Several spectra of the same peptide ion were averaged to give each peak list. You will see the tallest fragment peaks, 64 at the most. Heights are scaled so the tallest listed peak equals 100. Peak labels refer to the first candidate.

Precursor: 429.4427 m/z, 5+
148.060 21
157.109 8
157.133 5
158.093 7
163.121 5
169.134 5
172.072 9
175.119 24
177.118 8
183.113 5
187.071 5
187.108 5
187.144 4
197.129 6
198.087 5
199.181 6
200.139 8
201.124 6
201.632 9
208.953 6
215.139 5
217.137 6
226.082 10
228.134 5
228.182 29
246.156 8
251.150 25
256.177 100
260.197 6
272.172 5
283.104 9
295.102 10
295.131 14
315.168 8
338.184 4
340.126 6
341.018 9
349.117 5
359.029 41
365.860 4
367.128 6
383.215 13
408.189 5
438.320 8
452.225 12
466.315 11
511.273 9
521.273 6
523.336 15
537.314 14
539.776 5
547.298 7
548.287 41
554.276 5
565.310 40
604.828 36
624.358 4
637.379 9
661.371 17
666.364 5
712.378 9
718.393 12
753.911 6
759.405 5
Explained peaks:
| m/z | ion |
|---|---|
| 175.119 | y1 +R |
| 246.156 | y2 +A |
| 383.215 | y3 +H |
| 511.273 | y4 +Q |
| 624.358 | y5 +L |
| 548.287 | y9^2 |
| 365.860 | y9^3 |
| 604.828 | y10^2 +I |
| 661.371 | y11^2 +L |
| 718.393 | y12^2 +N |
| 753.911 | y13^2 +A |
| 256.177 | b2 +RV |
| 177.118 | b3^2 +P |
| 466.315 | b4 +L |
| 523.336 | b5 +G |
| 637.379 | b6 +N |
| 157.109 | y1-H2O |
| 158.093 | y1-NH3 |
| 539.776 | y9-NH3^2 |
| 228.182 | a2 |
| 438.320 | a4 |
| 169.134 | int. VP-CO |
| 172.072 | int. GN |
| 197.129 | int. VP |
| 200.139 | int. NL-CO |
| 228.134 | int. NL |
Call: RVPLGNANLIGREELQHAR (0.99)
Molecular formula: C91H155N33O27
Matched intensity: 53%
Protein match: Multidrug export protein EmrA (emrA, P27303)
Position in protein: 146-164
Species: Escherichia coli

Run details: Sample from Escherichia coli. Fragmentation type: HCD.